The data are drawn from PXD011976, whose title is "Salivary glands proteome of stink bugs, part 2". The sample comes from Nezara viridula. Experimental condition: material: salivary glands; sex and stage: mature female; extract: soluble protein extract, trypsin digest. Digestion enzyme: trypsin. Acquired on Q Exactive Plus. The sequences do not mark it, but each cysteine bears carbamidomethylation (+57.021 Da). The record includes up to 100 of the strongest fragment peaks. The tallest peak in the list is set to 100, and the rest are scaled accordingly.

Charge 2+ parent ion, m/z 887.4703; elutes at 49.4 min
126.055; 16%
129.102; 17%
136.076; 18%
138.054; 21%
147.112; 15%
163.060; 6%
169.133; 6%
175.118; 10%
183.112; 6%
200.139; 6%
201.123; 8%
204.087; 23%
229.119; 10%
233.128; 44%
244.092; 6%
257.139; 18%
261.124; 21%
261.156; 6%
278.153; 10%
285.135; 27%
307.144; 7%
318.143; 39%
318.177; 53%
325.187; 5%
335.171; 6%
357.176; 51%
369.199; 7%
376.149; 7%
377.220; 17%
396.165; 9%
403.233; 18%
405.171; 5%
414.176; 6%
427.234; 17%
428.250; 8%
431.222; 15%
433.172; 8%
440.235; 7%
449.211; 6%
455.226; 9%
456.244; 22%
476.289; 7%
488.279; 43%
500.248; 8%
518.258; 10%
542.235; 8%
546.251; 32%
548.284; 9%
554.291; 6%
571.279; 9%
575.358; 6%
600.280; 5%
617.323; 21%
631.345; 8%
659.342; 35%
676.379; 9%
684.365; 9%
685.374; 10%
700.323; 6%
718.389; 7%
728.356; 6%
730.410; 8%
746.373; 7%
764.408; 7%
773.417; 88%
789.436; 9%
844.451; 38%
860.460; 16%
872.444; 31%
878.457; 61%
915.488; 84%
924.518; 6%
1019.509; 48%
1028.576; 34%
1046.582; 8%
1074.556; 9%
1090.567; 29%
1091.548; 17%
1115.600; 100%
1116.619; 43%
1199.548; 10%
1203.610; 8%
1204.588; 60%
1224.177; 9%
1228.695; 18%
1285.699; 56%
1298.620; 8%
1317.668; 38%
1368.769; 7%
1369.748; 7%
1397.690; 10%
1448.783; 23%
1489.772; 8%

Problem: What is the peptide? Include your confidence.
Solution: LDPYGLSIANLEGIGGGK
Assignment confidence: confident, 99%
Other possibilities: none

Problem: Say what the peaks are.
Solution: 1115.60 -> y12; 773.42 -> y16++; 915.49 -> y10; 878.46 -> prec-H2O++; 1285.70 -> y14; 318.18 -> y4; 357.18 -> int. NLE; 233.13 -> int. PY-CO; 488.28 -> y6; 318.14 -> int. PYG; 844.45 -> y9; 659.34 -> b6; 1028.58 -> y11; 546.25 -> b5; 1448.78 -> y15; 261.12 -> int. PY; 617.32 -> y7; 136.08 -> Y immonium; 1228.70 -> y13; 129.10 -> y1-H2O; 147.11 -> y1; 229.12 -> b2; 518.26 -> a5; 433.17 -> int. DPYG; 730.41 -> y8; 631.35 -> a6; 201.12 -> a2; 376.15 -> int. DPY; 746.37 -> b7; 764.41 -> y16-H2O++; 728.36 -> b7-H2O; 261.16 -> y3

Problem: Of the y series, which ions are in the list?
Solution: y1, y3, y4, y6, y7, y8, y9, y10, y11, y12, y13, y14, y15 and y16.

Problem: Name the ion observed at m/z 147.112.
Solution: The ion y1 accounts for m/z 147.112: the last residue (K), charge 1+.

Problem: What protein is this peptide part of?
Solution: beta-N-acetylhexosaminidase (NEZAVI_LOCUS4843, A0A9P0H3I3), residues 88 to 105.